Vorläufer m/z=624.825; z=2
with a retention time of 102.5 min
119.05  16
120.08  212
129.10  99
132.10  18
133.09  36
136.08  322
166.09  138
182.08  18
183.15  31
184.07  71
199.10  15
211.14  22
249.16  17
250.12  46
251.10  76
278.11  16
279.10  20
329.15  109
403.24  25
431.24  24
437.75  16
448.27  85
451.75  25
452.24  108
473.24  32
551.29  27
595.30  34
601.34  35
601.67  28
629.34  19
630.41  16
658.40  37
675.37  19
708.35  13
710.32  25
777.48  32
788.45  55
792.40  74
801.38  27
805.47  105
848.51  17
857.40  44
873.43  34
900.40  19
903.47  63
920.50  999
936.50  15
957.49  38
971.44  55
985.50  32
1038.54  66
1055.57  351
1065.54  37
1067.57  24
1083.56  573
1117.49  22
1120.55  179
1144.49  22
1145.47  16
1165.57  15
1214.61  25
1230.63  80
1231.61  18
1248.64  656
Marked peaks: 166.09 y1 +F | 329.15 y2 +Y | 801.38 y6 | 957.49 y7 +R | 1120.55 y8 +Y | 448.27 b3 +KYR | 658.40 b5 +PL | 805.47 b6 +F | 403.24 b6(2+) | 920.50 b7 +D | 1083.56 b8 +Y | 431.24 b3-NH3 | 788.45 b6-NH3 | 903.47 b7-NH3 | 451.75 b7-H2O(2+) | 452.24 b7-NH3(2+) | 630.41 a5 | 777.48 a6 | 1055.57 a8 | 1248.64 precursor | 183.15 int PL-CO | 211.14 int PL | 251.10 int DY-CO | 279.10 int DY | 473.24 int PLFD | 120.08 Imm-F | 136.08 Imm-Y
Ranking:
  KYRPLFDYF 0.99
Formula: C63H85N13O14
Intensity explained: 79%
From protein: Isoleucine--tRNA ligase, cytoplasmic (IARS1, P41252)
Residues: 288-296
Species: Homo sapiens
Residues whose order the peaks leave open: P4-L5

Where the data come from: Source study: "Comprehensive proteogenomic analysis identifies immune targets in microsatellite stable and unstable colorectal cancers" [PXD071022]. The analysed material came from Homo sapiens. Experimental condition: material: primary tumor tissue (large intestine); clinical group: colorectal adenocarcinoma; extract: HLA class I peptides (W6/32 immunoprecipitation). Which protease was used? None; the peptides were measured undigested. Tandem mass spectra were obtained on Orbitrap Ascend.